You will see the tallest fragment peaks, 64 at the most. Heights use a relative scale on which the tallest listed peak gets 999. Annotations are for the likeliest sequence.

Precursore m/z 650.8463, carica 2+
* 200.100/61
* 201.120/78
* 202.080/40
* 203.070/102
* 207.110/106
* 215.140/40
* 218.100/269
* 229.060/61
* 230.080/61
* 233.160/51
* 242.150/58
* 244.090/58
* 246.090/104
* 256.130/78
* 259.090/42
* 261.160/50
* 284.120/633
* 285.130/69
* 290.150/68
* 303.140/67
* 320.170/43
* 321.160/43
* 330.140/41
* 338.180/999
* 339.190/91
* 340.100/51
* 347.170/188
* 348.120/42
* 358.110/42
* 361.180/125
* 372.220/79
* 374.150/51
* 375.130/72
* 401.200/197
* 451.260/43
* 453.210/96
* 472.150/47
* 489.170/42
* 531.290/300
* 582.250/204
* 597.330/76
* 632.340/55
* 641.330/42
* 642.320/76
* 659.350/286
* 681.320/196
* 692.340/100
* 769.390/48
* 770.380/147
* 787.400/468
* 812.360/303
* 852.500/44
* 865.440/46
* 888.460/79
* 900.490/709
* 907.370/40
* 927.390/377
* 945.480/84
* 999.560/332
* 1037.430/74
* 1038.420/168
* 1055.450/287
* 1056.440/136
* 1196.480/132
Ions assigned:
  290.15 y2+ +DR
  361.18 y3+ +A
  531.29 y5+ +GL
  659.35 y6+ +Q
  787.40 y7+ +Q
  900.49 y8+ +L
  999.56 y9+ +V
  203.07 b2+ +DS
  401.20 b4+ +VV
  641.33 y6-H2O+
  642.32 y6-NH3+
  769.39 y7-H2O+
  770.38 y7-NH3+
  284.12 b3-H2O+
  242.15 internal GLA
Rank 1: DSVVLQQGLADR
Certainty: high, 99%
Modified residues: none | Share of listed intensity explained: 39% | Bond coverage: 8 of 11 | Source protein: Mitochondrial chaperone BCS1 (Bcs1l, A6JVV4) | Taxon: Rattus norvegicus | Neutral mass: 1299.678 Da | Residues whose order the peaks leave open: D1-S2, G8-L9, D11-R12

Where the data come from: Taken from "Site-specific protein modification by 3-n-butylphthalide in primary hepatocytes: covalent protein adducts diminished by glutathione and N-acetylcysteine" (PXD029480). The sample was prepared from Rattus norvegicus. Proteolysis was carried out with trypsin. MS instrument: Q Exactive HF-X.